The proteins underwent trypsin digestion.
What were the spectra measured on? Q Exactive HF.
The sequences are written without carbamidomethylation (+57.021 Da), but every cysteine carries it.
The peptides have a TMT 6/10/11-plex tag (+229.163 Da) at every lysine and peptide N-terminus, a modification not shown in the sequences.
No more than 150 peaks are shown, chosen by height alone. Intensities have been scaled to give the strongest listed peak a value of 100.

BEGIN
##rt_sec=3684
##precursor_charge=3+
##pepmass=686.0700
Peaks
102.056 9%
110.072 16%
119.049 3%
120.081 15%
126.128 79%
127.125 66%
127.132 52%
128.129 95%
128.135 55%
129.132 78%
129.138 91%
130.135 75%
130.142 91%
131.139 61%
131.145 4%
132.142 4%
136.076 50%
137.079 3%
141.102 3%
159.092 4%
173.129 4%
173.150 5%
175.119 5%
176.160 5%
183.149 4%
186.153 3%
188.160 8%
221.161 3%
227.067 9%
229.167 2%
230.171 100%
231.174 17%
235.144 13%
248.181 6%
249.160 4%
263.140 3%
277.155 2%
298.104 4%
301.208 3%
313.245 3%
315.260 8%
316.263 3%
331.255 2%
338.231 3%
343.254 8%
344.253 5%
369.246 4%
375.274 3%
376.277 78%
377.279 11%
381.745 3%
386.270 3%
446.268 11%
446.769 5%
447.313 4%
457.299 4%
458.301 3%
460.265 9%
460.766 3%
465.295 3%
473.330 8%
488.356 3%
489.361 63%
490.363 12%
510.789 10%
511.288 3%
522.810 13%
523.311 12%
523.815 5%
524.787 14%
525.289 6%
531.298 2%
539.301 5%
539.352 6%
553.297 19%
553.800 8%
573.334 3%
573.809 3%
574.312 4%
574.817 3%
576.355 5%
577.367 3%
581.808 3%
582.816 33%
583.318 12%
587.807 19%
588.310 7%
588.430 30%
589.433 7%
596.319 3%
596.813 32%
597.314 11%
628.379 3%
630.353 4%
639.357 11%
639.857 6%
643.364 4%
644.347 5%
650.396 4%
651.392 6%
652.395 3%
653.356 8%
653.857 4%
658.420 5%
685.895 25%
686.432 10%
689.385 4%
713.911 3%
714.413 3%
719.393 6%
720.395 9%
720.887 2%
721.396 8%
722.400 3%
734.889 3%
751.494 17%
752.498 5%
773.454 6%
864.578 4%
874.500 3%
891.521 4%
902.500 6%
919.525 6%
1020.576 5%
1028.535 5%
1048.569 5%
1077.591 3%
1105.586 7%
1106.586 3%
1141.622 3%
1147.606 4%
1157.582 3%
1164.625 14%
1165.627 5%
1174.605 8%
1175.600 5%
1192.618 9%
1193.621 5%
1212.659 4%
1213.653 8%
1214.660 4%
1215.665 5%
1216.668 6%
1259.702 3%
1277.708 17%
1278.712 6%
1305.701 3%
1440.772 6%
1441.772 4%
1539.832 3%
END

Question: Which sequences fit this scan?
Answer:
- RLGFSEEGSLYVLK [firm, 99%]

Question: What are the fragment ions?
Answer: 102.06 is imm E; 120.08 is imm F; 126.13 is tag reporter; 127.13 is tag reporter; 127.13 is tag reporter; 128.13 is tag reporter; 128.14 is tag reporter; 129.13 is tag reporter; 129.14 is tag reporter; 130.14 is tag reporter; 130.14 is tag reporter; 131.14 is tag reporter; 131.15 is tag reporter; 132.14 is tag reporter isotope; 136.08 is imm Y; 137.08 is imm Y isotope; 230.17 is intact tag; 231.17 is intact tag isotope; 235.14 is YV-CO internal; 249.16 is LY-CO internal; 263.14 is YV internal; 277.16 is LY internal; 376.28 is y1; 377.28 is y1 isotope; 386.27 is b1; 460.27 is b6 2+; 460.77 is b6 2+ isotope; 489.36 is y2; 490.36 is y2 isotope; 524.79 is b7 2+; 525.29 is b7 2+ isotope; 539.35 is b3-NH3; 553.30 is b8 2+; 553.80 is b8 2+ isotope; 587.81 is b9-H2O 2+; 588.31 is b9-H2O 2+ isotope; 588.43 is y3; 589.43 is y3 isotope; 596.81 is b9 2+; 597.31 is b9 2+ isotope; 644.35 is b10-H2O 2+; 653.36 is b10 2+; 653.86 is b10 2+ isotope; 734.89 is b11 2+; 751.49 is y4; 752.50 is y4 isotope; 773.45 is b5-NH3; 864.58 is y5; 902.50 is b6-NH3; 919.53 is b6; 1020.58 is a7; 1048.57 is b7; 1077.59 is a8; 1105.59 is b8; 1106.59 is b8 isotope; 1164.63 is a9; 1165.63 is a9 isotope; 1174.61 is b9-H2O; 1175.60 is b9-H2O isotope; 1192.62 is b9; 1193.62 is b9 isotope; 1277.71 is a10; 1278.71 is a10 isotope; 1305.70 is b10; 1539.83 is y12-H2O

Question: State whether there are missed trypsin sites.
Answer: 1, namely after R1.

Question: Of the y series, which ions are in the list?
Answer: y1, y2, y3, y4 and y5.